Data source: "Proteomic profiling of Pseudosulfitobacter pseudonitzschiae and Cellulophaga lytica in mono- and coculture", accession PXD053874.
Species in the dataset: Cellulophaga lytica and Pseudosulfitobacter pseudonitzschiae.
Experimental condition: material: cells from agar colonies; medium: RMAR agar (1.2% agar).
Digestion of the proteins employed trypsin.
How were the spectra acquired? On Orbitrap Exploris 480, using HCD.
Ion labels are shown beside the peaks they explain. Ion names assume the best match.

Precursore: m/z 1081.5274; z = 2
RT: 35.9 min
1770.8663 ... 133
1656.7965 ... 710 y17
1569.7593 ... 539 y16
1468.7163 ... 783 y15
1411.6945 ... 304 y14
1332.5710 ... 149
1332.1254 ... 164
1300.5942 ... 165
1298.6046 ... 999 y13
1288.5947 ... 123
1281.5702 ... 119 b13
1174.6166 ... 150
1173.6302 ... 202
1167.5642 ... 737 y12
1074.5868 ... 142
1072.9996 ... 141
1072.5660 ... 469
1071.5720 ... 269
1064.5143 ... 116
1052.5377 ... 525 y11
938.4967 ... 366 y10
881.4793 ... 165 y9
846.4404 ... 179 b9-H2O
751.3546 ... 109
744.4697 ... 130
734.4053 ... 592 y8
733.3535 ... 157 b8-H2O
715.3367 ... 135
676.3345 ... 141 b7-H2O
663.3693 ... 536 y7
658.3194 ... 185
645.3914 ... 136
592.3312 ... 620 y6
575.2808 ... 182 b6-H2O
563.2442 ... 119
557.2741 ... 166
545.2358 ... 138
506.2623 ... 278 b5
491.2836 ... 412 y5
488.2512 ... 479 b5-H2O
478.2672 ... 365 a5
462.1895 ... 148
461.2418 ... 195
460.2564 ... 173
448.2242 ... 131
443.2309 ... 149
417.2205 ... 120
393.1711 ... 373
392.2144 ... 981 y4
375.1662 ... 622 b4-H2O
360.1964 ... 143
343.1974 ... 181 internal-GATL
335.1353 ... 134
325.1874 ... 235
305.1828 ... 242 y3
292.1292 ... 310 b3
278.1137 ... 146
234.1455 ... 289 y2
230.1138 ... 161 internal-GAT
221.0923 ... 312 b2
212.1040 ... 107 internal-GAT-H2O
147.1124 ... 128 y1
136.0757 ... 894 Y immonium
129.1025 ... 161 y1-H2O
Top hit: YGATLSTGLMDNGFAATVSASK
Chance of being right: 99%
Modified residues: none | Calculated mass: 2161.0361 Da | Cleavages seen: 19 of 21 | Protein match: TonB-dependent receptor plug (Celly_1082, F0REV6) | Location: 251-272 | Observed mass: 2161.040 Da